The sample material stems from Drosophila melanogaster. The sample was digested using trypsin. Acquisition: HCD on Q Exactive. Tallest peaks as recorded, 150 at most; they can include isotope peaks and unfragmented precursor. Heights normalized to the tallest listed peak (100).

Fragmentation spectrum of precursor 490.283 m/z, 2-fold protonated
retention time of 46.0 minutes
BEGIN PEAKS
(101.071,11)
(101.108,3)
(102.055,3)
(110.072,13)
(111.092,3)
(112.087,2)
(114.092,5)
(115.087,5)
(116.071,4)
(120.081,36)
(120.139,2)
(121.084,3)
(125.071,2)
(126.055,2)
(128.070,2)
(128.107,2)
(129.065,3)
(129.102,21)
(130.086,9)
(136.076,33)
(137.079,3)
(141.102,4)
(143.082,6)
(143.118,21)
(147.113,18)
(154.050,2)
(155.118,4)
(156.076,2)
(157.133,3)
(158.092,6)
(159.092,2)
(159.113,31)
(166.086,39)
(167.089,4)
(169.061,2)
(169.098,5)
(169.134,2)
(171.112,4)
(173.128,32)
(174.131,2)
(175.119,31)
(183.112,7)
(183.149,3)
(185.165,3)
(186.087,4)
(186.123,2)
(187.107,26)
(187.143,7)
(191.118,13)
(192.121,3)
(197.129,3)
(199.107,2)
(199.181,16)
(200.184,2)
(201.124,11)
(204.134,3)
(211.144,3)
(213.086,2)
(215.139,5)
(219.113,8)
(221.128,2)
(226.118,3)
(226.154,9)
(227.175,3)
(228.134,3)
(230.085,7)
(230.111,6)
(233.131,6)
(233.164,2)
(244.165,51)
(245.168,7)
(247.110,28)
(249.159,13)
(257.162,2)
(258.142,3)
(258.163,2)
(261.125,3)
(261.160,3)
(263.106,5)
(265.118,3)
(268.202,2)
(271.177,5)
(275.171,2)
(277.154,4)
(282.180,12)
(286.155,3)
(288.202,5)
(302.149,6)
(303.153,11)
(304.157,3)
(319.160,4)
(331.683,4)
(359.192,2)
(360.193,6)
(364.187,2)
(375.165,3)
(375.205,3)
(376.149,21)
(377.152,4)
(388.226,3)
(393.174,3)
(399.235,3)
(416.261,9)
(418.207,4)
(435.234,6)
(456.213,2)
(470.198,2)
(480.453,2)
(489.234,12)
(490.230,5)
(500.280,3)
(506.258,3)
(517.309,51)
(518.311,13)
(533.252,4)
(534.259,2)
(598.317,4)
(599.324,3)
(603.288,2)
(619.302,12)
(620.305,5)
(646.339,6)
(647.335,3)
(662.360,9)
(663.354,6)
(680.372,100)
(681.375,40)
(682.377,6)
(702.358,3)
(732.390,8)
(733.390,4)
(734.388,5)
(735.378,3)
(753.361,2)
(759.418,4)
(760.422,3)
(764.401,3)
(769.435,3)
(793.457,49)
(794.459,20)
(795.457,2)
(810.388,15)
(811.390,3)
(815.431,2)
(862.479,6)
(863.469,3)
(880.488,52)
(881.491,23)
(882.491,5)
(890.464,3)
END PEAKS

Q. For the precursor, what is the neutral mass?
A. From (m/z − 1.00728) × 2 we get 978.551 Da.

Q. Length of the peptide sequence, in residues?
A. 8 residues long.

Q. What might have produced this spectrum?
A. VSIYTQLR (almost certain)

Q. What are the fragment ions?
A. 101.071: immonium Q, 112.087: immonium R-NH3, 136.076: immonium Y, 137.079: immonium Y iso1, 158.092: y1-NH3, 159.113: a2, 169.098: b2-H2O, 173.128: int SI-CO, 174.131: int SI-CO iso1, 175.119: y1, 183.112: int SI-H2O, 187.107: b2, 201.124: int SI, 230.111: int TQ, 249.159: int IY-CO, 265.118: int YT, 271.177: y2-NH3, 277.154: int IY, 282.180: b3-H2O, 288.202: y2, 331.683: y5-H2O++, 364.187: int SIY, 375.165: int YTQ-H2O, 388.226: y6-H2O++, 393.174: int YTQ, 399.235: y3-NH3, 416.261: y3, 500.280: y4-NH3, 506.258: int IYTQ, 517.309: y4, 518.311: y4 iso1, 662.360: y5-H2O, 680.372: y5, 681.375: y5 iso1, 682.377: y5 iso2, 793.457: y6, 794.459: y6 iso1, 795.457: y6 iso2, 862.479: y7-H2O, 863.469: y7-NH3, 880.488: y7, 881.491: y7 iso1, 882.491: y7 iso2

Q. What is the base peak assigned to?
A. m/z 680.372 is labelled y5, which refers to the last 5 residues (YTQLR), charge 1+.

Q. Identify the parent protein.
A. Probable ATP-dependent RNA helicase spindle-E (spn-E, Q9VF26), residues 1308 to 1315; the same sequence is also encoded elsewhere (other genes: 1).

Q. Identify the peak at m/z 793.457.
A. Peak at m/z 793.457, assigned y6: the last 6 residues (IYTQLR), charge 1+.